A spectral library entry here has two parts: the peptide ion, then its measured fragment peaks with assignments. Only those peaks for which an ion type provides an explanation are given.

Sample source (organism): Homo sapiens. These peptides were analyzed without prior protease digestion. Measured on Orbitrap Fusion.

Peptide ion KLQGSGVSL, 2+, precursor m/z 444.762
84.081   26 "immonium K-NH3"
86.097   66 "immonium L/I"
132.102   52 "y1"
201.124   13 "y2-H2O"
219.134   66 "y2"
370.245   8 "b3"
379.214   8 "b8^2+"
514.299   6 "b5"
571.321   9 "b6"
642.394   11 "a7"
670.389   100 "b7"
739.409   16 "b8-H2O"
757.420   74 "b8"
Conf.: 0.99